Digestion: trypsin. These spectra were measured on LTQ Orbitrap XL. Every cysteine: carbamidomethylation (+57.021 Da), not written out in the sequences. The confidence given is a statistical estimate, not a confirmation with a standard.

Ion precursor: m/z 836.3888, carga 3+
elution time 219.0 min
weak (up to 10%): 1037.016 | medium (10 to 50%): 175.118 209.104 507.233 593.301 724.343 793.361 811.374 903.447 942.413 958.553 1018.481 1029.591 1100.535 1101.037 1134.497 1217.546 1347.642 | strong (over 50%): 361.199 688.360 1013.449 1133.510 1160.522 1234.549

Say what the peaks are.
175.118,y1 +R
361.199,y2 +W
688.360,y5 +PMV
903.447,y7 +NT
1018.481,y8 +D
1133.510,y9 +D
1234.549,y10 +T
1347.642,y11 +L
209.104,b2 +AH
593.301,b6
724.343,b7 +M
811.374,b8 +S
942.413,b9 +M
1013.449,b10 +A
507.233,b10^2
1160.522,b11 +F
1217.546,y10-NH3
793.361,b8-H2O

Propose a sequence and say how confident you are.
AHGVEVMSMAFLTDDNTPMVWR
Conf.: 99%
Other contenders: -

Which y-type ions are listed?
y1, y2, y5, y7, y8, y9, y10 and y11.

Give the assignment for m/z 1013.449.
The annotation at m/z 1013.449 is b10, which stands for the first 10 residues (AHGVEVMSMA), charge 1+.

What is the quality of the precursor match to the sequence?
Expected m/z 836.3887; deviation +0.1 ppm.

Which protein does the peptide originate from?
Iron-sulfur cluster carrier protein (mrp, Q88NV6), residues 168 to 189.